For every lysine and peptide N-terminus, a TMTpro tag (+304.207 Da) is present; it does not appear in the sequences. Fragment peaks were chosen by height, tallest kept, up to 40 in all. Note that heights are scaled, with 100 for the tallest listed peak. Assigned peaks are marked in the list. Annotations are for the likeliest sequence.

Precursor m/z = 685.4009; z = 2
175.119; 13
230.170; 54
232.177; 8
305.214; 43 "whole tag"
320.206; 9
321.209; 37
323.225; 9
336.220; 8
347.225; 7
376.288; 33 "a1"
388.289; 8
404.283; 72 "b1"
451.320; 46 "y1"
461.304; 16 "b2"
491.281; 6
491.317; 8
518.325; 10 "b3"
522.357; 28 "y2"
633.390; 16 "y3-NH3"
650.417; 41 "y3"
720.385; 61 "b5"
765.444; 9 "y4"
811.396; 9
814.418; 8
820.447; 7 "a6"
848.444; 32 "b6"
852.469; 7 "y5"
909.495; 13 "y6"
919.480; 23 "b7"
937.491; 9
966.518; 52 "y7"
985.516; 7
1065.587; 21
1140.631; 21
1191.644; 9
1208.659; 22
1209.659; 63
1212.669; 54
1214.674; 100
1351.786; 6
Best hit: VGGSDQAK
Reliability: very high, 99%
Mods: only the fixed ones
Molecular formula: C46[13C]14H102N12[15N]4O19
Monoisotopic mass: 1368.7858 Da
Mass error: +1.0 ppm
Observed mass: 1368.787 Da
Residues whose order the peaks leave open: none

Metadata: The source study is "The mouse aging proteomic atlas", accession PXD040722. Organism of origin: Mus musculus. Tissue pulverised in liquid nitrogen; whole-tissue lysate in Laemmli buffer or low-soluble fraction after SDS/water washes; S-Trap trypsin digestion, TMT16plex labelling, high-pH RP fractionation; nano-LC C18 on Orbitrap Fusion Lumos, positive DDA. Conditions of this sample: strain: C57BL/6J; genotype: wild type; mixed in run: ages 6, 15, 24 and 30 months. For digestion, trypsin was used. Instrument = Orbitrap Fusion Lumos.